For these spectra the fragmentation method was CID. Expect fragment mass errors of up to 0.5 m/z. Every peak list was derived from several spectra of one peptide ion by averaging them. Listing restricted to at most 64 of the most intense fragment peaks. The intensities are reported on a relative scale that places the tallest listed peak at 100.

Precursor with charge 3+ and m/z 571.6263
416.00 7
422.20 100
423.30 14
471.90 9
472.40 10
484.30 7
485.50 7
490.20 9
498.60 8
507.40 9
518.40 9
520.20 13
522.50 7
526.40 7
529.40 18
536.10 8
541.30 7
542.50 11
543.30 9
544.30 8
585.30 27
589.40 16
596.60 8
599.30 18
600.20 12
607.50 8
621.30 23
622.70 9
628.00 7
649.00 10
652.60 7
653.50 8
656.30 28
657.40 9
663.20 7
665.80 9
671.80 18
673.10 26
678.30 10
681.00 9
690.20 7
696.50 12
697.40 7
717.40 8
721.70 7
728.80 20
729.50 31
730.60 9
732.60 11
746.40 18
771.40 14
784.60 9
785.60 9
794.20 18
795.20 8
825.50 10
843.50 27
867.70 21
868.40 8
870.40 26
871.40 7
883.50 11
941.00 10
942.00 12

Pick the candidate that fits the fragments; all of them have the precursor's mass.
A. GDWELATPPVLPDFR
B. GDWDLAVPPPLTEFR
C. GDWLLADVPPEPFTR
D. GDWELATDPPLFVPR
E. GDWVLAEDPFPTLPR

C: GDWLLADVPPEPFTR. The number of matched b and y ions is 8 for A, 3 for B, 15 for C, 7 for D and 6 for E.

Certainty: confident
Marked peaks: y7++ 422.20, b6 656.30, y7 843.50, b5 585.30, b8 870.40, y11++ 621.30, y6 746.40, y9++ 529.40, b7 771.40, y4 520.20, b6 isotope 657.40, y8++ 471.90, b8 isotope 871.40, b9++ 484.30